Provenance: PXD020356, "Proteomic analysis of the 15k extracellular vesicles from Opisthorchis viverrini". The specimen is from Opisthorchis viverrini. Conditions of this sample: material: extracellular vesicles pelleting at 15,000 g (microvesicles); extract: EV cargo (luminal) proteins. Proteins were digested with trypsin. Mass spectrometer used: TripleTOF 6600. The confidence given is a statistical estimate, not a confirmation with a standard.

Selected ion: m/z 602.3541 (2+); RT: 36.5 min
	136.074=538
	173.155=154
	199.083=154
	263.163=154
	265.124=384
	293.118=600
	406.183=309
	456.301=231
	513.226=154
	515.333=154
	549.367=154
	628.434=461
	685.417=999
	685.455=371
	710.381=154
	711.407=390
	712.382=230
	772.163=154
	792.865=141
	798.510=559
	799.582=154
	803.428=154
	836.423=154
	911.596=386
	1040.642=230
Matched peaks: 515.333 is y4, 798.510 is y7 +LGL, 911.596 is y8 +L, 456.301 is y8^2+, 1040.642 is y9 +E, 293.118 is b2 +YE, 803.428 is b7, 136.074 is imm(Y)
Suggested sequence: YELLGLNLLR (0.99)
Mods: none
Formula: C56H94N14O15
Precursor error: -7.2 ppm
Cleavages seen: 5 of 9
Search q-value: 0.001
Measured neutral mass: 1202.694 Da
Residues whose order the peaks leave open: L4-L6, L8-R10